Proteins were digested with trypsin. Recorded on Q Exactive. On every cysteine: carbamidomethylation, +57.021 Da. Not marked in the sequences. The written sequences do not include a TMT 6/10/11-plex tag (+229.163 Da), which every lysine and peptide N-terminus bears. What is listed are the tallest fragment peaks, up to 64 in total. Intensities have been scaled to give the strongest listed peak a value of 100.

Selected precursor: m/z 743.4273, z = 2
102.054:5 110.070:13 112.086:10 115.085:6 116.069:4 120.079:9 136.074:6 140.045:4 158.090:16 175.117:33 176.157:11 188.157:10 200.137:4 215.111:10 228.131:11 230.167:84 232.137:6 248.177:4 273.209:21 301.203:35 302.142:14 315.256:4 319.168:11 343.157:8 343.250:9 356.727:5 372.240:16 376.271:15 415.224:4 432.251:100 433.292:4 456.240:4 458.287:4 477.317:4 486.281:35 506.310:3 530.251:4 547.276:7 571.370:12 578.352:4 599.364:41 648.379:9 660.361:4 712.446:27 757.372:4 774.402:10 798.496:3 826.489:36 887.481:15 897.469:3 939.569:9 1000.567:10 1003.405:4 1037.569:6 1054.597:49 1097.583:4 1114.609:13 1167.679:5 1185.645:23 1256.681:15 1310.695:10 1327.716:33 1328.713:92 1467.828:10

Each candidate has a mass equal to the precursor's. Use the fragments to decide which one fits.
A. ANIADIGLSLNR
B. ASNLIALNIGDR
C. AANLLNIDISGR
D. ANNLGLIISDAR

Final answer: C, AANLLNIDISGR.

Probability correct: 99%
Marked peaks:
immonium R-NH3: 112.086
y1-NH3: 158.090
y1: 175.117
internal-NL-CO: 200.137
y2-NH3: 215.111
internal-NL: 228.131
tag ion: 230.167
y2: 232.137
a1: 273.209
b1: 301.203
y3-NH3: 302.142
y3: 319.168
internal-NID: 343.157
b2: 372.240
y4-NH3: 415.224
y4: 432.251
internal-LNID: 456.240
a3: 458.287
b3: 486.281
y5-NH3: 530.251
y5: 547.276
a4: 571.370
b4: 599.364
y6: 660.361
b5: 712.446
y7-NH3: 757.372
y7: 774.402
a6: 798.496
b6: 826.489
y8: 887.481
b7: 939.569
y9: 1000.567
b8-NH3: 1037.569
b8: 1054.597
y10-NH3: 1097.583
y10: 1114.609
b9: 1167.679
y11: 1185.645